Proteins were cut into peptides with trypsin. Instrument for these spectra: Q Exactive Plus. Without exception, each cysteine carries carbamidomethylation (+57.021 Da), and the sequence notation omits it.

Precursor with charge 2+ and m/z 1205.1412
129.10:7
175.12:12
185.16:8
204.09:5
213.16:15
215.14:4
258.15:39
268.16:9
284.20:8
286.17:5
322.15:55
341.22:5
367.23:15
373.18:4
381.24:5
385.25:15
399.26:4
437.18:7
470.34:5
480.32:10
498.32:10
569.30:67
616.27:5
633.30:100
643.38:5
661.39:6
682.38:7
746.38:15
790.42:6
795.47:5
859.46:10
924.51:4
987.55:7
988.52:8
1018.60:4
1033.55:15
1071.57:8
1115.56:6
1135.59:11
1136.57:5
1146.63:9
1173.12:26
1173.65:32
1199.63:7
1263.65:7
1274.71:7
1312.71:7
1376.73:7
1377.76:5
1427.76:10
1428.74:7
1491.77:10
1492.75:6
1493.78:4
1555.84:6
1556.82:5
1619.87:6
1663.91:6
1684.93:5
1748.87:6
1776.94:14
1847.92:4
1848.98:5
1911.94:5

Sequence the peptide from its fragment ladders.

Precursor neutral mass is 2408.268 Da (m/z 1205.1412, charge state 2+).

Stepping through the y ions from the C-terminus, beginning from water plus a proton (19.018):
y1 175.12: +156.10 = R
y2 322.15: +147.03 = M(+15.99)
y3 437.18: +115.03 = D
y5 633.30: +196.12 = maybe P + V; order not shown
y6 746.38: +113.08 = L/I
y7 859.46: +113.08 = L/I
y8 988.52: +129.06 = E
y9 1135.59: +147.07 = F
y10 1263.65: +128.06 = Q
y11 1376.73: +113.08 = L/I
y12 1491.77: +115.04 = D
y13 1619.87: +128.10 = K
Step from the final y ion to the whole peptide (MH+): 789.41 = an open gap

b series | from N-terminus | start H+ (1.007):
b2 213.16: +212.15 = maybe L/I + V; order not shown
b3 284.20: +71.04 = A
b4 385.25: +101.05 = T
b5 498.32: +113.07 = L/I
b6 661.39: +163.07 = Y
b7 790.42: +129.03 = E
b9 1033.55: +243.13 = maybe D + K, or R + S; order not shown
b10 1146.63: +113.08 = L/I

What the steps support is [gap 212.15]ATLYEKDLQFELL[gap 196.12]DM[Oxidation]R; they leave the rest open. L is written for L/I.

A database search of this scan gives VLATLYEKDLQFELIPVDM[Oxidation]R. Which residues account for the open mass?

VL weighs 212.152, for the gap of 212.15.
PV weighs 196.121, for the gap of 196.12.
The whole peptide comes to 2408.266 Da, against 2408.268 measured.

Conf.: almost certain, 99%
Interpreted peaks: y1 175.12 | a2 185.16 | b2 213.16 | internal TL 215.14 | y2-CH4SO 258.15 | internal LAT-H2O 268.16 | b3 284.20 | internal LAT 286.17 | y2 322.15 | b4-H2O 367.23 | b4 385.25 | internal LATL 399.26 | y3 437.18 | a5 470.34 | b5-H2O 480.32 | b5 498.32 | y5-CH4SO 569.30 | y5-NH3 616.27 | y5 633.30 | b6-H2O 643.38 | b6 661.39 | y6 746.38 | b7 790.42 | y7-CH4SO 795.47 | y7 859.46 | y8 988.52 | b9 1033.55 | y9 1135.59 | b10 1146.63 | y10 1263.65 | b11 1274.71 | y11 1376.73 | y12 1491.77 | y13-CH4SO 1555.84 | y13 1619.87 | b14 1663.91 | y14 1748.87 | y15 1911.94